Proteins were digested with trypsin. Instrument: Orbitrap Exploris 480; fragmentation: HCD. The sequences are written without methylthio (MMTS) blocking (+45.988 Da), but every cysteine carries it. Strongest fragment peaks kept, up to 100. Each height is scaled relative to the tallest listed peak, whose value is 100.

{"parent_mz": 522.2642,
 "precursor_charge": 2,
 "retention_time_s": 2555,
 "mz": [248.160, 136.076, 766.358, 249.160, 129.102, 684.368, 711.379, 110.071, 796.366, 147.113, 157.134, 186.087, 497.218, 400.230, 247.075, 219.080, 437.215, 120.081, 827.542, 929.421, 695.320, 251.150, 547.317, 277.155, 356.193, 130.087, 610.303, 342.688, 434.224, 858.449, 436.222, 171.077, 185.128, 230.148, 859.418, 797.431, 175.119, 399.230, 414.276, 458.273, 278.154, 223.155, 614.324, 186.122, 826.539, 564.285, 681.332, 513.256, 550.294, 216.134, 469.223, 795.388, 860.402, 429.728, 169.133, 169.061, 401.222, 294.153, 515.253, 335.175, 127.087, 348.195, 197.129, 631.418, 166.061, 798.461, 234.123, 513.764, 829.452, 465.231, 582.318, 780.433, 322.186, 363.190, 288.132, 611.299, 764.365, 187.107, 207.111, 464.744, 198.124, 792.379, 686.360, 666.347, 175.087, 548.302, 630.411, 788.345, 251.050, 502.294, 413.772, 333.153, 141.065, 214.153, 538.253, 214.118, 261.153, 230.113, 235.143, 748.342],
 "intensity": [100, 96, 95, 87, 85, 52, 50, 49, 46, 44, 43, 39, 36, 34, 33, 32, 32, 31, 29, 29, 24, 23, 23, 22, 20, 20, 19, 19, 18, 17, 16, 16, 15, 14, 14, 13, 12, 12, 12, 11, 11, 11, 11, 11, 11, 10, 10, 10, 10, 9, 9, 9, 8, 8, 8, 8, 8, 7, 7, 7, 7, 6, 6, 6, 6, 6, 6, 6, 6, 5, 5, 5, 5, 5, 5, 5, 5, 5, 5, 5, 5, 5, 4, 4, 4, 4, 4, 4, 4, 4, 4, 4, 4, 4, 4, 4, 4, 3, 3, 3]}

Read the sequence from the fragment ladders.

The neutral mass is 1042.514 Da for the 2+ precursor at m/z 522.2642.

Reading the y ions from the C-terminus, with water plus a proton (19.018) as the start:
y1 147.113: +128.095 = K
y2 248.160: +101.047 = T
y3 363.190: +115.030 = D
y4 434.224: +71.034 = A
y6 684.368: +250.144 = maybe H + L/I; order not shown
Interval from the last y ion to the full peptide (MH+): 359.15 = unidentified residues

Here is the b series, read from the N-terminus and starting from a proton (1.007):
b2 247.075: +246.068 = maybe C(+45.99) + P, or D + M; order not shown
b4 497.218: +250.143 = maybe H + L/I; order not shown
b5 610.303: +113.085 = L/I
b? 796.366: +186.063 = maybe W, or A + D, or E + G; order not shown
From the final b ion to the full peptide (MH+, water subtracted): 229.14 = maybe K + T; order not shown

From b 247.075, y 684.368 and the neutral mass: 113.09 = L/I
From b 497.218, y 684.368 and the neutral mass: 137.06 = H

Result: <246.068>LHLADTK, incomplete where a mass is shown. L is written for L/I.

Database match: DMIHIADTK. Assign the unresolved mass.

246.068: DM, 246.067 by calculation
Total: 1042.512 Da calculated, 1042.514 Da from the precursor.

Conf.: almost certain, 99%
Interpreted peaks:
110.071 imm(H)
129.102 y1-18
130.087 y1-17
147.113 y1
219.080 a2
230.148 y2-18
247.075 b2
248.160 y2
322.186 int. HIA
342.688 y6^2
363.190 y3
399.230 y7^2
434.224 y4
437.215 int. HIAD
469.223 a4
497.218 b4
513.256 precursor-18^2
610.303 b5
684.368 y6
796.366 b7